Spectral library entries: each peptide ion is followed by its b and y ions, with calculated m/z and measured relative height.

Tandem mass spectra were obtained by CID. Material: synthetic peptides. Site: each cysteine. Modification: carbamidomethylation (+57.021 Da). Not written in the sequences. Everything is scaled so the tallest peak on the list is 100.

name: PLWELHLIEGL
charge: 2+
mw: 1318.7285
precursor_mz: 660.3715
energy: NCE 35
mz: [211.1441, 318.1660, 341.2001, 388.7081, 397.2234, 397.7422, 431.2500, 445.2502, 462.2635, 501.7922, 526.2660, 544.3341, 555.3031, 566.3135, 594.8242, 611.8452, 639.3501, 681.3930, 776.4090, 794.4771, 889.4930, 923.5197, 1002.5771, 1109.5990, 1131.6198, 1188.6411, 1222.6830]
intensity: [7.00, 11.00, 3.00, 4.00, 5.00, 4.00, 5.00, 9.00, 2.00, 13.00, 22.00, 60.99, 5.00, 83.98, 58.98, 15.00, 100.00, 12.00, 21.00, 11.00, 20.00, 10.00, 62.01, 35.01, 18.01, 4.00, 3.00]
ion: ["b2", "y3", "y6 2+", "b6 2+", "b3", "y7 2+", "y4", "b7 2+", "y8 2+", "b8 2+", "b4", "y5", "y9 2+", "b9 2+", "b10 2+", "y10 2+", "b5", "y6", "b6", "y7", "b7", "y8", "b8", "y9", "b9", "b10", "y10"]